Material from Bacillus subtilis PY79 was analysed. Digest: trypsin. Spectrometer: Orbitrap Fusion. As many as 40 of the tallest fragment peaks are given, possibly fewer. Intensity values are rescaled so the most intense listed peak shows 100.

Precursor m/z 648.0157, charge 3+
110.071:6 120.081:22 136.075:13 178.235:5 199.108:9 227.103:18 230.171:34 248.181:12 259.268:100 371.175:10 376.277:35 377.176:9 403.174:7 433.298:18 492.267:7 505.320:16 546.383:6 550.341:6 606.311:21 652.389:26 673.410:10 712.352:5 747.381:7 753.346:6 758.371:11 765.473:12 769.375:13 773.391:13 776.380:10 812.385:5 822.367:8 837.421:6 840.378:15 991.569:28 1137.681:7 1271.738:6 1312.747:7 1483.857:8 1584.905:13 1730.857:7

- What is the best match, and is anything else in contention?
  (tmt)-DFNMTIPEIFEK(tmt)
Confidence in the match: 0.99
Other contenders: -

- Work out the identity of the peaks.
  * 120.081 = imm F
* 230.171 = whole tag
* 376.277 = y1
* 492.267 = b2
* 505.320 = y2
* 606.311 = b3
* 652.389 = y3
* 765.473 = y4
* 991.569 = y6